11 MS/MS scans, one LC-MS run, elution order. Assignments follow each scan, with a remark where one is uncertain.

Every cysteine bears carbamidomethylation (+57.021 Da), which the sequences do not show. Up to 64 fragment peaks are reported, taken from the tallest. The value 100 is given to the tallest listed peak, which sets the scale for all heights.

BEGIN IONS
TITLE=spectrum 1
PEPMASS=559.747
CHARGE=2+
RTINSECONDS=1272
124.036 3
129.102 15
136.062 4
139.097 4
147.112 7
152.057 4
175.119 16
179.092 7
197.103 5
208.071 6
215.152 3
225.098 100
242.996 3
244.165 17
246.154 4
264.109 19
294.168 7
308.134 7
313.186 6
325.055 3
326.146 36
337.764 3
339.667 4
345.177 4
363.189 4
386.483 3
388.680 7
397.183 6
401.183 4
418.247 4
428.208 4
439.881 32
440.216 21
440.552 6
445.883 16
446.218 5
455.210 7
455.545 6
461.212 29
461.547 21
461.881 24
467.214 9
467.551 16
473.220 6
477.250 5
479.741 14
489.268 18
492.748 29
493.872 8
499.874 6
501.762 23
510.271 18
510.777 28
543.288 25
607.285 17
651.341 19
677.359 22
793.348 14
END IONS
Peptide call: SHTPSPTS[+79.9663]PK 0.80 or SHTPS[+79.9663]PTSPK 0.10
Same sequence; the site is what is uncertain.
Assigned peaks for the first candidate: 147.112 is y_1; 244.165 is y_2; 793.348 is y_7; 225.098 is b_2; 326.146 is b_3; 607.285 is b_6; 129.102 is y_1-H2O; 313.186 is y_3-H3PO4; 308.134 is b_3-H2O; 197.103 is a_2

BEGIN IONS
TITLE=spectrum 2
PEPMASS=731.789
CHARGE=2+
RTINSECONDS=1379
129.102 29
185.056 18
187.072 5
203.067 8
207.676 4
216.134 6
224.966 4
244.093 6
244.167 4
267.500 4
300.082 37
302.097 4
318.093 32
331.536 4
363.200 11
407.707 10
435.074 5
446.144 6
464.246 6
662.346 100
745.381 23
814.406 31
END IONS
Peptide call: DSDAGSST[+79.9663]PTTSTR 0.85 or DSDAGS[+79.9663]STPTTSTR 0.10
Same sequence; the site is what is uncertain.
Calculated monoisotopic mass: 1461.5621 Da
Order not fixed by the main ion series: D1-S2, A4-T8, P9-T10, S12-R14
Assigned peaks for the first candidate: 363.200 is y_3; 464.246 is y_4; 662.346 is y_6; 203.067 is b_2; 318.093 is b_3; 745.381 is y_7-H3PO4; 185.056 is b_2-H2O; 300.082 is b_3-H2O; 187.072 is DA internal; 244.093 is DAG internal

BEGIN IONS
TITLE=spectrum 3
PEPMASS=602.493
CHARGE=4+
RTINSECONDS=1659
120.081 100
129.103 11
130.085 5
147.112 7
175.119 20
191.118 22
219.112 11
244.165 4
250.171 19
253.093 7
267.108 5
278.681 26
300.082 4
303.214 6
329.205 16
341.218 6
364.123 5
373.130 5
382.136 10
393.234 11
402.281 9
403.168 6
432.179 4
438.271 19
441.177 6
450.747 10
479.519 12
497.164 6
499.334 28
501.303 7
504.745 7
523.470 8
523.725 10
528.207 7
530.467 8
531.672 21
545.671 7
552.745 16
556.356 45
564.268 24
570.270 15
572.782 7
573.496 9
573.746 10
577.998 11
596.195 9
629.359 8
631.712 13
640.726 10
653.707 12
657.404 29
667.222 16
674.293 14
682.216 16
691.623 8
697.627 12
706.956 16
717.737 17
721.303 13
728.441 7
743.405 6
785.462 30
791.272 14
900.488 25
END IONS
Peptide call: not identified

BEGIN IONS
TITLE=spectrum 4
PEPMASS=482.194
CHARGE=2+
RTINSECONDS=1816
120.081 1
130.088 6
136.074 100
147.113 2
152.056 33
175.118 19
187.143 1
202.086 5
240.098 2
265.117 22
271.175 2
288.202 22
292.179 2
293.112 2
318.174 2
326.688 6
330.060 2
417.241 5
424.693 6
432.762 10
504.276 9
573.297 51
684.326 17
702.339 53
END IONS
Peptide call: YES[+79.9663]SEIR 0.98
Calculated monoisotopic mass: 962.3746 Da
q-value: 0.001
Order not fixed by the main ion series: Y1-E2
Assigned peaks: 175.118 is y_1; 288.202 is y_2; 417.241 is y_3; 504.276 is y_4; 293.112 is b_2; 271.175 is y_2-NH3; 573.297 is y_5-H3PO4; 702.339 is y_6-H3PO4; 265.117 is a_2; 136.074 is immonium Y

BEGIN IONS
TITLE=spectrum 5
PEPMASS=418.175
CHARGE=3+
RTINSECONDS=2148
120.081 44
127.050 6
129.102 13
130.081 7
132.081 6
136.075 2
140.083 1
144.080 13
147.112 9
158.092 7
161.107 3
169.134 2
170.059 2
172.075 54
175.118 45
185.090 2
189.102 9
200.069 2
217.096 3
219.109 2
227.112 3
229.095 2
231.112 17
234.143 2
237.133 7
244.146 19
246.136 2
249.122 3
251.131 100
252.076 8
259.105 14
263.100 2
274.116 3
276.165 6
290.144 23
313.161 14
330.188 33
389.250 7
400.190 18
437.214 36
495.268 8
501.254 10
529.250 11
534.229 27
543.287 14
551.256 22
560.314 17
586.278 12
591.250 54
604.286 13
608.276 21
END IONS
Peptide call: RSS[+79.9663]SFGNFDR 0.50 or RSSS[+79.9663]FGNFDR 0.35 or RS[+79.9663]SSFGNFDR 0.10
Same sequence; the site is what is uncertain.
Assigned peaks for the first candidate: 175.118 is y_1; 290.144 is y_2; 437.214 is y_3; 219.109 is y_3²⁺; 551.256 is y_4; 608.276 is y_5; 158.092 is y_1-NH3; 534.229 is y_4-NH3; 591.250 is y_5-NH3; 227.112 is b_2-NH3; 313.161 is b_3-H3PO4; 400.190 is b_4-H3PO4; 604.286 is b_6-H3PO4; 263.100 is FD internal; 120.081 is immonium F

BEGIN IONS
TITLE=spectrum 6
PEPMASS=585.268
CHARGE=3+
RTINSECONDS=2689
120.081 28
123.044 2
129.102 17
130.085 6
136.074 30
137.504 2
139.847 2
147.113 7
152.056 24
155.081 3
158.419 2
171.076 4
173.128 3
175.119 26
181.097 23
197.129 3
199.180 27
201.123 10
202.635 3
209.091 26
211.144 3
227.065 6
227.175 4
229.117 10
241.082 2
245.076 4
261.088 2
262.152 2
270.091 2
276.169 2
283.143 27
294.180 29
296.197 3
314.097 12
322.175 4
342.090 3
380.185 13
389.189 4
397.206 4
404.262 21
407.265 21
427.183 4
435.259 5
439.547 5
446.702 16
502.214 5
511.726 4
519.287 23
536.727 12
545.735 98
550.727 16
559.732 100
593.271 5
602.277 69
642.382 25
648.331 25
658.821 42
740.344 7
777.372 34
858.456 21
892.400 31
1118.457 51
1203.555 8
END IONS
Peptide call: no peptide assigned

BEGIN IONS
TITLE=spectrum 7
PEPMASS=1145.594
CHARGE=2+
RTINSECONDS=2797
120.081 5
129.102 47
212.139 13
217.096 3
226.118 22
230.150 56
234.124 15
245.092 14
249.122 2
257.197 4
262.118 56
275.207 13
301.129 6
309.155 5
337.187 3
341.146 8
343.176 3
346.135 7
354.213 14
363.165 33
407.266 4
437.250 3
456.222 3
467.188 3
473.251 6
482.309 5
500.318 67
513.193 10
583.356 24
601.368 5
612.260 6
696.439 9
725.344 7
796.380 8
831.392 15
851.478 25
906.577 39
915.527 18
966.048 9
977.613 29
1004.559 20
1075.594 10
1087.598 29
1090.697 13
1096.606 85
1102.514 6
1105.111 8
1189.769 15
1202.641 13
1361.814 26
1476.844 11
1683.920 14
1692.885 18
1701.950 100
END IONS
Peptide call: NFTKPQDGDVIAPLIT[+79.9663]PQKK 0.99
Calculated monoisotopic mass: 2289.1770 Da
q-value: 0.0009
Order not fixed by the main ion series: N1-F2, K4-D7, G8-V10, P13-T16, P17-Q18
Assigned peaks: 275.207 is y_2; 500.318 is y_4; 1004.559 is y_8; 1075.594 is y_9; 262.118 is b_2; 363.165 is b_3; 831.392 is b_7; 1102.514 is b_10; 129.102 is y_1-H2O; 257.197 is y_2-H2O; 482.309 is y_4-H2O; 583.356 is y_5-H3PO4; 696.439 is y_6-H3PO4; 906.577 is y_8-H3PO4; 977.613 is y_9-H3PO4; 1090.697 is y_10-H3PO4; 1189.769 is y_11-H3PO4; 1361.814 is y_13-H3PO4; 1476.844 is y_14-H3PO4; 1701.950 is y_16-H3PO4; 851.478 is y_16-H3PO4²⁺; 915.527 is y_17-H3PO4²⁺; 966.048 is y_18-H3PO4²⁺; 245.092 is b_2-NH3; 473.251 is b_4-H2O; 1692.885 is b_16-H3PO4; 234.124 is a_2; 1096.606 is precursor-H3PO4²⁺; 212.139 is TK-H2O internal; 226.118 is PQ internal; 230.150 is TK internal; 249.122 is FT internal; 341.146 is PQD internal; 354.213 is KPQ internal; 513.193 is PQDGD internal; 612.260 is PQDGDV internal; 120.081 is immonium F

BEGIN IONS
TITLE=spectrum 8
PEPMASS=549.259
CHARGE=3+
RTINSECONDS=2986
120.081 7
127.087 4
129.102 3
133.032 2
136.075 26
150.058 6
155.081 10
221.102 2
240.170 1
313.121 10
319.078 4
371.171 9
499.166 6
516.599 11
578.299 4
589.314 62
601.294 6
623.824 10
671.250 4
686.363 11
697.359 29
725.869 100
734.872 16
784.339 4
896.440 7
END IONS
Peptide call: unassigned

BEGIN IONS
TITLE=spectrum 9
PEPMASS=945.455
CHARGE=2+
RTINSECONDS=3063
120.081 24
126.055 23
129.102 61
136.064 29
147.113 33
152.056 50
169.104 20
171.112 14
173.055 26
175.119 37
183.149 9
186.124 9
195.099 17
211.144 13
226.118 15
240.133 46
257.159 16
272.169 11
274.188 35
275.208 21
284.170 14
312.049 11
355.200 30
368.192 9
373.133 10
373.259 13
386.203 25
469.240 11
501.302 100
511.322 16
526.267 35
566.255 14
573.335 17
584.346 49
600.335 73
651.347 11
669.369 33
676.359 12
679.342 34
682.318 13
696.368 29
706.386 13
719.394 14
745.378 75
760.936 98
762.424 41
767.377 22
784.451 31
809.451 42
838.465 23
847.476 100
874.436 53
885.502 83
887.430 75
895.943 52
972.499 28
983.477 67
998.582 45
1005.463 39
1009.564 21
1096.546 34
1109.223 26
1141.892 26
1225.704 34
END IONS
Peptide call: GISQT[+79.9663]NLITTVT[+79.9663]PEKK 0.90 or GIS[+79.9663]QTNLITTVT[+79.9663]PEKK 0.05
Same sequence; the site is what is uncertain.
Calculated monoisotopic mass: 1888.8948 Da
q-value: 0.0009
Order not fixed by the main ion series: G1-I2, S3-Q4, T5-I8, T9-V11, P13-E14
Assigned peaks for the first candidate: 147.113 is y_1; 275.208 is y_2; 501.302 is y_4; 682.318 is y_5; 983.477 is y_8; 171.112 is b_2; 386.203 is b_4; 129.102 is y_1-H2O; 784.451 is y_7-H3PO4; 885.502 is y_8-H3PO4; 998.582 is y_9-H3PO4; 1225.704 is y_11-H3PO4; 240.133 is b_3-H2O; 368.192 is b_4-H2O; 469.240 is b_5-H3PO4; 696.368 is b_7-H3PO4; 809.451 is b_8-H3PO4

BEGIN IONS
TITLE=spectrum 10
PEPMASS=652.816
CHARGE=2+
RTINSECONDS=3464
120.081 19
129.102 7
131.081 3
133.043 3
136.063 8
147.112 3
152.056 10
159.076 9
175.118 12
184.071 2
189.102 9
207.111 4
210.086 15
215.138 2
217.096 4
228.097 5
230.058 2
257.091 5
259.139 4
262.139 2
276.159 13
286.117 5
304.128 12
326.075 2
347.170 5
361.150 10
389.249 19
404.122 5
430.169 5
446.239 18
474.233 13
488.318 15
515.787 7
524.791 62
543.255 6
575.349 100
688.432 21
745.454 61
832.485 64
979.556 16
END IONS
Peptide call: ASS[+79.9663]FSGISVLTR 0.98
Calculated monoisotopic mass: 1303.6173 Da
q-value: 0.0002
Order not fixed by the main ion series: A1-S2, L10-T11
Assigned peaks: 175.118 is y_1; 389.249 is y_3; 488.318 is y_4; 575.349 is y_5; 688.432 is y_6; 745.454 is y_7; 832.485 is y_8; 979.556 is y_9; 159.076 is b_2; 326.075 is b_3; 259.139 is y_2-NH3; 524.791 is y_10-H3PO4²⁺; 228.097 is b_3-H3PO4; 131.081 is a_2; 215.138 is LT internal; 120.081 is immonium F

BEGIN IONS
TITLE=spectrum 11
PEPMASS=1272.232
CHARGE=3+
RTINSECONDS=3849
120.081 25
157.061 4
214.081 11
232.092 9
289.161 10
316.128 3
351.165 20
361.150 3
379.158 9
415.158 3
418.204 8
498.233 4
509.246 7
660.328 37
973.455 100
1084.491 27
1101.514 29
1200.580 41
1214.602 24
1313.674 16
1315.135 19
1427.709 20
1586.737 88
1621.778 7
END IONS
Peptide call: SSGFFSS[+79.9663]FEESDIENHLISGHNIVQPTDIEENR 0.30 or SSGFFS[+79.9663]SFEESDIENHLISGHNIVQPTDIEENR 0.30 or SSGFFSSFEES[+79.9663]DIENHLISGHNIVQPTDIEENR 0.25
Same sequence; the site is what is uncertain.
Assigned peaks for the first candidate: 289.161 is y_2; 418.204 is y_3; 660.328 is y_5; 973.455 is y_8; 1101.514 is y_9; 1200.580 is y_10; 1313.674 is y_11; 1427.709 is y_12; 1621.778 is y_14; 1214.602 is y_21²⁺; 232.092 is b_3; 379.158 is b_4; 1084.491 is y_9-NH3; 157.061 is b_2-H2O; 214.081 is b_3-H2O; 361.150 is b_4-H2O; 351.165 is a_4; 120.081 is immonium F

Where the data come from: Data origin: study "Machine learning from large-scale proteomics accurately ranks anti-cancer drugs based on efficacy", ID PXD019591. In terms of species, the sample is from Homo sapiens. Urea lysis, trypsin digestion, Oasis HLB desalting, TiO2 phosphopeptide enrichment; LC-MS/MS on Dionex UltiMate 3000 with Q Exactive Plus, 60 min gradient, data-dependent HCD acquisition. Recorded for this sample: material: cancer cell line. Protease for the digest: trypsin. The instrument in this experiment was Q Exactive Plus.